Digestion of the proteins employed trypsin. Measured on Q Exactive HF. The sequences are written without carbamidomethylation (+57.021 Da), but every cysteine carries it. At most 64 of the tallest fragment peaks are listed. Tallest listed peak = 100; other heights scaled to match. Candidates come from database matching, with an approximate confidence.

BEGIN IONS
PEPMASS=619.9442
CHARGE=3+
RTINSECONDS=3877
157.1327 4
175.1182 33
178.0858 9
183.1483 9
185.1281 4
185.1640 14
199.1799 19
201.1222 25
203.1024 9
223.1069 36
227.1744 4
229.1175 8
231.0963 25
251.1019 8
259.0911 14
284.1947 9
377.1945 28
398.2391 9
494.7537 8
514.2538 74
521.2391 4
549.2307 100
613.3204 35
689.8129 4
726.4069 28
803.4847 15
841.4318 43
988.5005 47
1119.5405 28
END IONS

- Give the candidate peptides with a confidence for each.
  YSTEEEMFDLVHAMR 0.99

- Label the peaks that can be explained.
  * 514.2538 = y4
* 988.5005 = y8
* 841.4318 = y7
* 223.1069 = a2
* 613.3204 = y5
* 175.1182 = y1
* 1119.5405 = y9
* 377.1945 = y3
* 726.4069 = y6
* 201.1222 = DL-CO internal
* 231.0963 = TE internal
* 259.0911 = EE internal
* 203.1024 = TE-CO internal
* 251.1019 = b2
* 494.7537 = y8 2+
* 229.1175 = DL internal

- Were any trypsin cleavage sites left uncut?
  None were missed.

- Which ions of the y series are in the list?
  y1, y3, y4, y5, y6, y7, y8 and y9.